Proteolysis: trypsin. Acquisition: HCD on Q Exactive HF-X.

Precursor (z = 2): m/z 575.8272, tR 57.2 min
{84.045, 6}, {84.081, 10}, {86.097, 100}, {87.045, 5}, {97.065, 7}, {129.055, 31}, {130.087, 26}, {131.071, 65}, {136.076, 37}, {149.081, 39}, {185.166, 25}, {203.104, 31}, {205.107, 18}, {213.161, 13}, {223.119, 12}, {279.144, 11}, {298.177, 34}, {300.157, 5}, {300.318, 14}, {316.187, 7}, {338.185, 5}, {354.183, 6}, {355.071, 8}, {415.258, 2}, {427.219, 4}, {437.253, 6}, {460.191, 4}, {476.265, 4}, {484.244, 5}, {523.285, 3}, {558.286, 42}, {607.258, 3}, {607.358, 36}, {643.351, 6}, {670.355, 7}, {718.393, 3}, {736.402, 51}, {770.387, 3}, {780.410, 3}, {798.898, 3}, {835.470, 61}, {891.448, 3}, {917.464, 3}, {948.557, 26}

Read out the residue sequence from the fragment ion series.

In neutral form, the 2+ precursor at m/z 575.8272 has a mass of 1149.640 Da.

Stepping through the y ions from the C-terminus, beginning from water plus a proton (19.018):
y2 338.185: +319.167 = possibly R + Y (order not shown)
y3 437.253: +99.068 = V
y5 607.358: +170.105 = possibly A + V, or G + L/I (order not shown)
y6 736.402: +129.044 = E
y7 835.470: +99.068 = V
y8 948.557: +113.087 = L/I
Last y ion to whole peptide (MH+): 202.09 = possibly A + M, or C + V, or T + T (order not shown)

b ions, from the N-terminus, starting at a proton (1.007):
b2 203.104: +202.097 = possibly A + M, or C + V, or T + T (order not shown)
b3 316.187: +113.083 = L/I
b4 415.258: +99.071 = V

Combined: [202.097 Da]LVE[170.105 Da]V[319.167 Da]. These steps give only the mass of each gap. Any L could be I.

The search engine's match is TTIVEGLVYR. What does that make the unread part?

TT weighs 202.095, for the gap of 202.097.
GL weighs 170.106, for the gap of 170.105.
YR weighs 319.164, for the gap of 319.167.
Calculated mass 1149.639 Da; observed 1149.640 Da.

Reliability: firm, 99%
Explained peaks:
mz,ion
84.045,Imm-E-H2O
86.097,Imm-L/I
136.076,Imm-Y
185.166,int. IV-CO
203.104,b2
213.161,int. IV
298.177,b3-H2O
300.157,int. EGL
316.187,b3
338.185,y2
415.258,b4
437.253,y3
607.358,y5
718.393,y6-H2O
736.402,y6
835.470,y7
948.557,y8